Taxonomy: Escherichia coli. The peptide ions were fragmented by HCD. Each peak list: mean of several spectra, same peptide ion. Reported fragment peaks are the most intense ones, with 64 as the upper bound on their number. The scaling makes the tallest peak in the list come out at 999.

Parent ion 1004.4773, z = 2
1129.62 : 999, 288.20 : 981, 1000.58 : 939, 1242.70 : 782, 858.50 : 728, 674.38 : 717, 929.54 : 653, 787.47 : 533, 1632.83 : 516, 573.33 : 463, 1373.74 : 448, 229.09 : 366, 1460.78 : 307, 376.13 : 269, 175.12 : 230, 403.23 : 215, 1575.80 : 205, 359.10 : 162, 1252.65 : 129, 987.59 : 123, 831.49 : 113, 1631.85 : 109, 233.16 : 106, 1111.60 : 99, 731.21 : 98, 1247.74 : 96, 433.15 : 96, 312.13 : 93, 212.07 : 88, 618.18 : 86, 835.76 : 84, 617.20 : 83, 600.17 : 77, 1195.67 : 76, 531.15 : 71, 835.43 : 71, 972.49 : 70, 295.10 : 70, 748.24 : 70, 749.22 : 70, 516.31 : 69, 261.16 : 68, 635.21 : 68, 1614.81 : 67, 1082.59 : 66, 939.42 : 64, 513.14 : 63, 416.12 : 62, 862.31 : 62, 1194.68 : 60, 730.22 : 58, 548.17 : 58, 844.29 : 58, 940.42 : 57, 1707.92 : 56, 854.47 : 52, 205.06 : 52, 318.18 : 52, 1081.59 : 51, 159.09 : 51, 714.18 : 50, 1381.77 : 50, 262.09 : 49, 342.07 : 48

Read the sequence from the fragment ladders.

Neutral precursor mass: 2006.940 Da, from m/z 1004.4773 at charge 2+.

In the y series, reading runs from the C-terminus and begins at water plus a proton (19.018):
y1 175.12: +156.10 = R
y2 288.20: +113.08 = L/I
y3 403.23: +115.03 = D
y4 516.31: +113.08 = L/I
y5 573.33: +57.02 = G
y6 674.38: +101.05 = T
y7 787.47: +113.09 = L/I
y8 858.50: +71.03 = A
y9 929.54: +71.04 = A
y10 1000.58: +71.04 = A
y11 1129.62: +129.04 = E
y12 1242.70: +113.08 = L/I
y13 1373.74: +131.04 = M
y14 1460.78: +87.04 = S
y15 1575.80: +115.02 = perhaps D
y16 1632.83: +57.03 = G
From: last y ion; to: whole peptide (MH+); difference: 375.12 = a gap of unknown composition

b-ion ladder, read starting at the N-terminus, from a single proton (1.007):
b2 229.09: +228.08 = perhaps M + P, or N + N (order unknown)
b3 376.13: +147.04 = M(+15.99)
b4 433.15: +57.02 = G
b5 548.17: +115.02 = perhaps D
b6 635.21: +87.04 = S

So far the sequence reads [228.08 Da]M(+15.99)G[115.02 Da]SMLEAAALTGLDLR, with masses in place of the unread parts. Each L may be isoleucine.

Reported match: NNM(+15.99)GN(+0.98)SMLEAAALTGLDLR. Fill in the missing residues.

Gap 228.08 -> NN (228.086)
Gap 115.02 -> N(+0.98) (115.027)
Its calculated mass is 2006.940 Da, and the precursor gives 2006.940.

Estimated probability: 99%
Fragment annotation: 1129.62 [y11]; 288.20 [y2]; 1000.58 [y10]; 1242.70 [y12]; 858.50 [y8]; 674.38 [y6]; 929.54 [y9]; 787.47 [y7]; 1632.83 [y16]; 573.33 [y5]; 1373.74 [y13]; 229.09 [b2]; 1460.78 [y14]; 376.13 [b3]; 175.12 [y1]; 403.23 [y3]; 1575.80 [y15]; 359.10 [b3-NH3]; 1111.60 [y11-H2O]; 433.15 [b4]; 312.13 [b3-CH4SO]; 212.07 [b2-NH3]; 618.18 [b6-NH3]; 617.20 [b6-H2O]; 531.15 [b5-NH3]; 972.49 [p-CH4SO^2+]; 748.24 [b7-H2O]; 749.22 [b7-NH3]; 516.31 [y4]; 635.21 [b6]; 1614.81 [y16-H2O]; 416.12 [b4-NH3]; 862.31 [b8-NH3]; 548.17 [b5]; 205.06 [M(+15.99)G internal]; 262.09 [NM(+15.99) internal]